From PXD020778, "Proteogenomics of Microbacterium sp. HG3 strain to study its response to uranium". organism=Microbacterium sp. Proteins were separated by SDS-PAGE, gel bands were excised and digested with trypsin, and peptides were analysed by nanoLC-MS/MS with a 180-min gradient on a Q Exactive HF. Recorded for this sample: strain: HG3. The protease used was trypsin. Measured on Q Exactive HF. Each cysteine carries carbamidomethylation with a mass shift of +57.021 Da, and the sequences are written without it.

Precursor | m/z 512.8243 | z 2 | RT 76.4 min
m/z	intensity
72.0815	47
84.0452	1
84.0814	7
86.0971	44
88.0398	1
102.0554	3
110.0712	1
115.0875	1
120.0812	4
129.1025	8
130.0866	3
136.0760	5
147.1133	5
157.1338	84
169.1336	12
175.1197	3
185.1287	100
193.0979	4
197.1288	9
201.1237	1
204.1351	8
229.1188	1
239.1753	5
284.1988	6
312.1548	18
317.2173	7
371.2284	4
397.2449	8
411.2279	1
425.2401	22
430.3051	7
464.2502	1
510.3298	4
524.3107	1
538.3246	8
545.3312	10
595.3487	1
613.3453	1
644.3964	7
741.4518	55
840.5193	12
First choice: AIVPVDLLGK
Posterior probability: 99%
Modified residues: none | Elemental formula: C48H85N11O13 | Monoisotopic mass: 1023.6328 Da | Precursor mass error: +1.2 ppm | Intensity explained: 92% | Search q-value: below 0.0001
Peak annotations:
ion	m/z
y1	147.1133
y2	204.1351
y3	317.2173
y4	430.3051
y5	545.3312
y6	644.3964
y7	741.4518
y7^2	371.2284
y8	840.5193
b2	185.1287
b3	284.1988
b6	595.3487
y1-H2O	129.1025
y1-NH3	130.0866
a2	157.1338
int(VP-CO)	169.1336
int(VP)	197.1288
int(DL-CO)	201.1237
int(DL)	229.1188
int(PVD)	312.1548
int(VPVD)	411.2279
int(PVDL)	425.2401
int(PVDLL)	538.3246
V immonium	72.0815
K-NH3 immonium	84.0814
L/I immonium	86.0971
D immonium	88.0398